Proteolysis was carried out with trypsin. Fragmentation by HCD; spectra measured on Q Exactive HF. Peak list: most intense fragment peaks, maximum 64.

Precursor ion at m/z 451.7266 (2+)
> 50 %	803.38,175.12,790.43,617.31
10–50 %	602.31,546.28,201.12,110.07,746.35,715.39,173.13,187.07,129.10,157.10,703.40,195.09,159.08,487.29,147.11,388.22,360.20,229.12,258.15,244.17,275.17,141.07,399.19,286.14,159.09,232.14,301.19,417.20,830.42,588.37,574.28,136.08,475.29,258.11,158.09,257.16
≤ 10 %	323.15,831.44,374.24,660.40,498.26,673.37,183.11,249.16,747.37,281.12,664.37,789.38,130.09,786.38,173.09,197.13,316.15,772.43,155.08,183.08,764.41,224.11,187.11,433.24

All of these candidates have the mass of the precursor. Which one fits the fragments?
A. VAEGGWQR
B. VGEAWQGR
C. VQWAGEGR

Candidate B. Count the b and y ions that match: 3 for A, 9 for B and 3 for C.

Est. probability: 99%
Ion assignments: y1+ = 175.12 | y2+ = 232.14 | y3+ = 360.20 | y4+ = 546.28 | y5+ = 617.31 | y6+ = 746.35 | y7+ = 803.38 | b2+ = 157.10 | b3+ = 286.14 | y1-NH3+ = 158.09 | a2+ = 129.10 | a3+ = 258.15 | Imm-W = 159.09